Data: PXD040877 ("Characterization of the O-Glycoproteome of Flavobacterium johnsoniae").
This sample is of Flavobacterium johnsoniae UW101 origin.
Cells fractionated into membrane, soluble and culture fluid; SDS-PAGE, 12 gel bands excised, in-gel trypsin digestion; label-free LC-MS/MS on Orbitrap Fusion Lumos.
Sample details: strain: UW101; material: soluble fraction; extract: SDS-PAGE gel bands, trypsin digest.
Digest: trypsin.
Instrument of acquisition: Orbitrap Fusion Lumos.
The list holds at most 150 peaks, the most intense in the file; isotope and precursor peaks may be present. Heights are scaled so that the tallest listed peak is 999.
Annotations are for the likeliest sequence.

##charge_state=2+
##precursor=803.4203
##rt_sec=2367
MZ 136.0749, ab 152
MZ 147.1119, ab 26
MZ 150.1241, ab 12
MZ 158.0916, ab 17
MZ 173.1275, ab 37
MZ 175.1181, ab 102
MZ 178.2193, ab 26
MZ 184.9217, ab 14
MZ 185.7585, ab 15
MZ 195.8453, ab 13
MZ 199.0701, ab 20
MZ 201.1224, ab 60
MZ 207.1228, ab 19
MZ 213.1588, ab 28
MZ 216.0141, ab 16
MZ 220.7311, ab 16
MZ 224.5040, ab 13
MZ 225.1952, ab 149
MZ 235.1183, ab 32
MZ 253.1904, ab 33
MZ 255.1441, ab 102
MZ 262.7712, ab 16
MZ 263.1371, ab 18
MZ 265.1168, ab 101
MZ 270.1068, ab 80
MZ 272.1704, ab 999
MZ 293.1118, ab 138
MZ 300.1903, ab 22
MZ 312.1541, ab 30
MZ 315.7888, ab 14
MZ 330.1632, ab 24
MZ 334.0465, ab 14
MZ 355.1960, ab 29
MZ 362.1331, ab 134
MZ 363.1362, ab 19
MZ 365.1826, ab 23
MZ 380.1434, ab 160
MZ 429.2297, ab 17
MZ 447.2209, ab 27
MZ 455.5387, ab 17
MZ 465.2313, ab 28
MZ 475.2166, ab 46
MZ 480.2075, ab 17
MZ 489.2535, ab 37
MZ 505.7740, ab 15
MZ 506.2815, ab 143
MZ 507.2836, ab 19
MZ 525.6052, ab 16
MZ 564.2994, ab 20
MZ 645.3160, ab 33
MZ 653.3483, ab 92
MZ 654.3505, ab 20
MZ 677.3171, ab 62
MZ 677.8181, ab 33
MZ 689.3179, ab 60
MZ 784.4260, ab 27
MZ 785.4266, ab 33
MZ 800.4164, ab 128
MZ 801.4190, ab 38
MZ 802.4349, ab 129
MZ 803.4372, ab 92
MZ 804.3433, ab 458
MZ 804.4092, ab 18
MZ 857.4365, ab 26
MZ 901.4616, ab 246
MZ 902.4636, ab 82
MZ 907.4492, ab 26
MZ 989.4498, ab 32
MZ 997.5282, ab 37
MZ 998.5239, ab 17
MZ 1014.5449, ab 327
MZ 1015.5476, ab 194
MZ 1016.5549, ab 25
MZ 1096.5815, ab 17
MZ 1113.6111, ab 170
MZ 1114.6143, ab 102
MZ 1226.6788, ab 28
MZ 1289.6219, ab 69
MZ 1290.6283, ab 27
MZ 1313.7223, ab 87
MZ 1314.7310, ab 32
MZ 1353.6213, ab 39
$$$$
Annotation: [(175.1181, "y1+"), (272.1704, "y2+"), (506.2815, "y4+"), (653.3483, "y5+"), (800.4164, "y6+"), (901.4616, "y7+"), (1014.5449, "y8+"), (1113.6111, "y9+"), (1313.7223, "y11+"), (293.1118, "b2+"), (380.1434, "b3+"), (158.0916, "y1-NH3+"), (255.1441, "y2-NH3+"), (489.2535, "y4-NH3+"), (997.5282, "y8-NH3+"), (1096.5815, "y9-NH3+"), (362.1331, "b3-H2O+"), (475.2166, "b4-H2O+"), (265.1168, "a2+"), (173.1275, "SL-CO internal"), (201.1224, "SL internal"), (207.1228, "PH-CO internal"), (213.1588, "LV internal"), (235.1183, "PH internal"), (300.1903, "SLV internal"), (312.1541, "ESL-H2O internal"), (330.1632, "ESL internal"), (429.2297, "ESLV internal"), (136.0749, "imm(Y)"), (363.1362, "b3-H2O+ iso1"), (507.2836, "y4+ iso1"), (654.3505, "y5+ iso1"), (801.4190, "y6+ iso1"), (902.4636, "y7+ iso1"), (998.5239, "y8-NH3+ iso1"), (1015.5476, "y8+ iso1"), (1016.5549, "y8+ iso2"), (1114.6143, "y9+ iso1"), (1314.7310, "y11+ iso1")]
Best candidate: YESLVLTFFPHPR (0.99)
Formula: C78H112N18O19
Intensity explained: 68%
Bond coverage: 10 of 12
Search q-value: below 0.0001
From protein: Riboflavin biosynthesis protein (Fjoh_0799, A5FLS9)
Species: Flavobacterium johnsoniae
Order taken from the database: Y1-E2, P10-H11